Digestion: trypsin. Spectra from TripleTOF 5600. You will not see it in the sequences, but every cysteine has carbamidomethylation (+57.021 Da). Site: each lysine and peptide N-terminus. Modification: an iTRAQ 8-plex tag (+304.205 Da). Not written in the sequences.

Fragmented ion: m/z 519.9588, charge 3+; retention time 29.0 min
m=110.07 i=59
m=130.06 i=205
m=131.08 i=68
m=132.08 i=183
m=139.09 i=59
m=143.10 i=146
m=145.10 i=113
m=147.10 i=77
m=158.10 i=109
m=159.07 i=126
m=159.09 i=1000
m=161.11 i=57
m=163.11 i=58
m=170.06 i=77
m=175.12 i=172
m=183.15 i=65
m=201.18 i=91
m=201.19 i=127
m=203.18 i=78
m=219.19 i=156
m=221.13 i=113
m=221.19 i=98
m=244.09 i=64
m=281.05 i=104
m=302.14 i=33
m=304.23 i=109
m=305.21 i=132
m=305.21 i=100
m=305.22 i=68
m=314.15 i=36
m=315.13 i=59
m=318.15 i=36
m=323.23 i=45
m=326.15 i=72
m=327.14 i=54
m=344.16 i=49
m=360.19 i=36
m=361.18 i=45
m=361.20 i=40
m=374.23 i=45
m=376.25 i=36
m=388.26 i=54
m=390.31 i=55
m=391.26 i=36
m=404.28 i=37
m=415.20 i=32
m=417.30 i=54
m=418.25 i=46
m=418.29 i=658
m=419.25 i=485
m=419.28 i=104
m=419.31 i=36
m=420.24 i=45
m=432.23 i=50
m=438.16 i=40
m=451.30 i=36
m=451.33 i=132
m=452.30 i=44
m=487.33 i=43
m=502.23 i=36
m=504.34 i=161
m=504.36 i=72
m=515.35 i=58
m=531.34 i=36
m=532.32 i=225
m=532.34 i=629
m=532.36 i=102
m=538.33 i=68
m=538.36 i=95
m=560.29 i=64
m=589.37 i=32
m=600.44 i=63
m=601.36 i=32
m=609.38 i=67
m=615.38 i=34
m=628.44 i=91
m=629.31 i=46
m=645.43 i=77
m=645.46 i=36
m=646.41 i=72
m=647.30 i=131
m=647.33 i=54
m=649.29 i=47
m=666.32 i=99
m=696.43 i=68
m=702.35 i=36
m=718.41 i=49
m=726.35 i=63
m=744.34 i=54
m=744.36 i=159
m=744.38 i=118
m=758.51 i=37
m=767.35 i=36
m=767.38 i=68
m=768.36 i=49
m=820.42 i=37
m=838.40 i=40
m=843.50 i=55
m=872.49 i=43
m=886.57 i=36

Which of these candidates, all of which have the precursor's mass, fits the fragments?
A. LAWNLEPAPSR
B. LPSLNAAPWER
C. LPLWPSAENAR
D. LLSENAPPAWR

Option C.

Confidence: 0.99
Explained peaks: [(175.12, "y1+"), (360.19, "y3+"), (560.29, "y5+"), (647.30, "y6+"), (744.36, "y7+"), (418.29, "b1+"), (515.35, "b2+"), (628.44, "b3+"), (158.10, "y1-NH3+"), (629.31, "y6-H2O+"), (726.35, "y7-H2O+"), (600.44, "a3+"), (159.09, "immonium W"), (305.21, "whole tag")]